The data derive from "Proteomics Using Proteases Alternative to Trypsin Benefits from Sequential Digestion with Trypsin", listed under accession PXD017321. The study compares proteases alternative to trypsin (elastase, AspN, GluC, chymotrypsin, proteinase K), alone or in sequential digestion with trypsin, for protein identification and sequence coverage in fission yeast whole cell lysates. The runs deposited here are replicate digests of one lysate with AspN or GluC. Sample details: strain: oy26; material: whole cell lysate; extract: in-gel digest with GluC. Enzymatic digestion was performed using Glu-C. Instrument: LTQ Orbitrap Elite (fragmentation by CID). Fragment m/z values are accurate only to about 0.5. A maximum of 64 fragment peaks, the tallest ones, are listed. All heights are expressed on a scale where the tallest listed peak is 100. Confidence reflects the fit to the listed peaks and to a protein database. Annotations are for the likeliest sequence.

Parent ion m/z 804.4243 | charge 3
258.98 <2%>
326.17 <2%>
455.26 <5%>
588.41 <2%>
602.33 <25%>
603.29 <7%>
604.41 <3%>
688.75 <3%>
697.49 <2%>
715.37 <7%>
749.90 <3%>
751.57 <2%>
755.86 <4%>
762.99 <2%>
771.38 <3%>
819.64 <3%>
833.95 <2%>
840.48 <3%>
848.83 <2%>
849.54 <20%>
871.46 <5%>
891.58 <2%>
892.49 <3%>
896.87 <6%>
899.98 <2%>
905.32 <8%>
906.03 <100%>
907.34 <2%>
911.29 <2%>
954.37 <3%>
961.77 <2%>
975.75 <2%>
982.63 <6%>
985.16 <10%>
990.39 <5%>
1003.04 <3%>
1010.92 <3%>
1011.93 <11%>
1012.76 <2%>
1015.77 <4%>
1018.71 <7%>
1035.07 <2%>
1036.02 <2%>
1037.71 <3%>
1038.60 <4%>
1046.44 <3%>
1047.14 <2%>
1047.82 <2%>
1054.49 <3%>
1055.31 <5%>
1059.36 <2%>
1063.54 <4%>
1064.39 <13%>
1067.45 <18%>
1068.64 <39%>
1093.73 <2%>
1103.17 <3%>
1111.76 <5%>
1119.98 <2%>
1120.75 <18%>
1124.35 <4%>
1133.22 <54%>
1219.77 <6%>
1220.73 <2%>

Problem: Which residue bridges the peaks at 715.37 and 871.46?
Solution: Taking the difference yields 156.09, in agreement with arginine (R), residue mass 156.10.

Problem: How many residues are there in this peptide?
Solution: It has 23 residues.

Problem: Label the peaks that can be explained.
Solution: y5 = 602.33; b20^2 = 1011.93; b18^2 = 905.32; y5 13C = 603.29; y6 = 715.37; y10 = 1219.77; y7 = 871.46; y20^2 = 1063.54; y19^2 = 1035.07; b12 = 1093.73; y10 13C = 1220.73

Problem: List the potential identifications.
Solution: TALGTGLVHSVGVSNFRIPDLEE - near certain

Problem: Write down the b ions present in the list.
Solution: b12, b18 and b20.

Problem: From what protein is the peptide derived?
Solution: NAD/NADP-dependent indole-3-acetaldehyde reductase (SPAC19G12.09, O13848), residues 130 to 152.